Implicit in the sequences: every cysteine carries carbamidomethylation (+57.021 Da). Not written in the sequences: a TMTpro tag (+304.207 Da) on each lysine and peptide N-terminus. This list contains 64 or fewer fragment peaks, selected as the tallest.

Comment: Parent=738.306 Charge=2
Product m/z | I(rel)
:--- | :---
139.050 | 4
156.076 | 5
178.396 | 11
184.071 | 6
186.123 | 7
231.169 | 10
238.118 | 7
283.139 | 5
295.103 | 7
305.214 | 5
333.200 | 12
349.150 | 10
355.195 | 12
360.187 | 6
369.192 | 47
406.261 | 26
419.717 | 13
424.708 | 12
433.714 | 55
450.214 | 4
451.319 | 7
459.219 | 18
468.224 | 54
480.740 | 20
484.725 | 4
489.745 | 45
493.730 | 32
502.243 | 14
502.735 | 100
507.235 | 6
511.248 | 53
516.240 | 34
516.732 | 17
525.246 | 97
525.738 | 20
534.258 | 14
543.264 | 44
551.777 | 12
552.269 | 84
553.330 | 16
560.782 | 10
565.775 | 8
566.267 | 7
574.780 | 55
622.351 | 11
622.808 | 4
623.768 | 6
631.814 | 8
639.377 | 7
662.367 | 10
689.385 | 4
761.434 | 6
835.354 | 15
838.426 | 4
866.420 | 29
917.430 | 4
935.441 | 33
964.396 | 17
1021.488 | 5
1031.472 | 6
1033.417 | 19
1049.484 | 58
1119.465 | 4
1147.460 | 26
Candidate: TFS(ph)DES(ph)NVL
Certainty: 0.90
Modified residues: phosphorylation on S3 and phosphorylation on S6 | Theoretical neutral mass: 1474.5955 Da | Bond coverage: 5 of 8 | Source protein: Phospholipid-transporting ATPase IG (ATP11C, Q8NB49) | Species: Homo sapiens
Fragment matches: 866.42 is b5-H3PO4, 1147.46 is b7-H3PO4, 406.26 is b1, 1033.42 is b6-H3PO4, 964.40 is b5, 553.33 is b2, 835.35 is b4, 622.35 is b3-H3PO4, 231.17 is y2, 305.21 is intact tag

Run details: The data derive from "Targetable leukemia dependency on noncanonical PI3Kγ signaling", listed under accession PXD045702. Source species: Homo sapiens. Conditions of this sample: extract: phosphopeptide enrichment (Fe-NTA). Protease for the digest: trypsin. Spectra from Orbitrap Fusion Lumos, fragmentation method HCD.